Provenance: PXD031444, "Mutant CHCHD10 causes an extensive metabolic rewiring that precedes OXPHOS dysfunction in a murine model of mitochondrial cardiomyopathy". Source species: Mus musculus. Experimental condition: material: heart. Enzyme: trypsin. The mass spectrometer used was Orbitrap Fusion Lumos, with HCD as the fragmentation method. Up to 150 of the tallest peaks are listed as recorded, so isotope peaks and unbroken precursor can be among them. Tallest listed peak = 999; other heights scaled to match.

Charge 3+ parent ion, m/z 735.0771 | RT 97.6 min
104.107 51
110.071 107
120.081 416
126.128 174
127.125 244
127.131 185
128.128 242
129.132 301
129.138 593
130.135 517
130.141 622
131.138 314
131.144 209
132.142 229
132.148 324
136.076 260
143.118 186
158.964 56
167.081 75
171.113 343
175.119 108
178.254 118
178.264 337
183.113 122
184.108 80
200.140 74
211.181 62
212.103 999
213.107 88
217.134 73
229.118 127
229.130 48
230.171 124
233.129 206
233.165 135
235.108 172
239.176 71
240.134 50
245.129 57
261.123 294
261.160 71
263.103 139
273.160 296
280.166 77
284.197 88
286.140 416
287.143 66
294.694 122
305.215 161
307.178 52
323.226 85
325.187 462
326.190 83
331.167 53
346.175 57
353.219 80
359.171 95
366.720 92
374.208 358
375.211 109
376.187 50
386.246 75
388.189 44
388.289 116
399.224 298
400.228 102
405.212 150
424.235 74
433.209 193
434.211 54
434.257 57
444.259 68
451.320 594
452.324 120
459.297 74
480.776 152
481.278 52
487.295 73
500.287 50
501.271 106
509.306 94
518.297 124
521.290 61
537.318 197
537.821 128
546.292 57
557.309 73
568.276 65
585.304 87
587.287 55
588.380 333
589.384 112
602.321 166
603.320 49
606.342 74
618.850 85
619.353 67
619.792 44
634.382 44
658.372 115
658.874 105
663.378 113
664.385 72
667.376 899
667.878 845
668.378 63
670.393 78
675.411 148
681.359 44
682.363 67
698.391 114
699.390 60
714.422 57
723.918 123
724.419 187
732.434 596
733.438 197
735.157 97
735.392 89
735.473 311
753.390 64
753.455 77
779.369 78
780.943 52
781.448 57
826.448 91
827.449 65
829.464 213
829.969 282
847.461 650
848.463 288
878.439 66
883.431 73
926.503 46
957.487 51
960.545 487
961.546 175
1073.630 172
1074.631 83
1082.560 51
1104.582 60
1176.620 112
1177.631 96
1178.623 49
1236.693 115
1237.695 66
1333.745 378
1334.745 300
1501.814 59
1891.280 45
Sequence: LGLDFPNLPYLIDGSHK(+304.21)
How sure: 99%
Modified residues: a TMTpro tag on K17
Chemical formula: C97[13C]7H160N22[15N]2O28
Share of listed intensity explained: 78%
Cleavages seen: 15 of 16
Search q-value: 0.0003
Observed mass: 2202.209 Da
Assignments: 110.07 is Imm-H | 120.08 is Imm-F | 126.13 is reporter ion | 127.13 is reporter ion | 127.13 is reporter ion | 128.13 is reporter ion | 129.13 is reporter ion | 129.14 is reporter ion | 130.14 is reporter ion | 130.14 is reporter ion | 131.14 is reporter ion | 131.14 is reporter ion | 132.14 is reporter ion | 132.15 is reporter ion | 136.08 is Imm-Y | 143.12 is a2 | 171.11 is b2 | 184.11 is internal PN-CO | 212.10 is internal PN | 213.11 is internal PN M+1 | 217.13 is internal FP-CO | 229.12 is internal LD | 233.13 is internal PY-CO | 235.11 is internal DF-CO | 245.13 is internal FP | 261.12 is internal PY | 263.10 is internal DF | 284.20 is b3 | 286.14 is internal GLD | 287.14 is internal GLD M+1 | 294.69 is y2++ | 305.22 is tag ion | 325.19 is internal PNL | 326.19 is internal PNL M+1 | 359.17 is internal FPN | 366.72 is y4++ | 374.21 is internal LPY | 375.21 is internal LPY M+1 | 376.19 is internal LDF | 399.22 is b4 | 400.23 is b4 M+1 | 424.24 is y5++ | 433.21 is internal GLDF | 434.21 is internal GLDF M+1 | 451.32 is y1 | 452.32 is y1 M+1 | 480.78 is y6++ | 481.28 is y6++ M+1 | 487.30 is internal LPYL | 518.30 is a5 | 537.32 is y7++ | 537.82 is y7++ M+1 | 546.29 is b5 | 585.30 is internal PNLPY | 588.38 is y2 | 589.38 is y2 M+1 | 602.32 is internal PYLID | 603.32 is internal PYLID M+1 | 618.85 is y8++ | 619.35 is y8++ M+1 | 658.37 is y9-H2O++ | 658.87 is y9-H2O++ M+1 | 667.38 is y9++ | 667.88 is y9++ M+1 | 668.38 is y9++ M+2 | 675.41 is y3 | 698.39 is internal PNLPYL | 699.39 is internal PNLPYL M+1 | 714.42 is y4-H2O | 723.92 is y10++ | 724.42 is y10++ M+1 | 732.43 is y4 | 733.44 is y4 M+1 | 780.94 is y11++ | 781.45 is y11++ M+1 | 829.46 is y12++ | 829.97 is y12++ M+1 | 847.46 is y5 | 848.46 is y5 M+1 | 960.55 is y6 | 961.55 is y6 M+1 | 1073.63 is y7 | 1074.63 is y7 M+1 | 1236.69 is y8 | 1237.70 is y8 M+1 | 1333.75 is y9 | 1334.75 is y9 M+1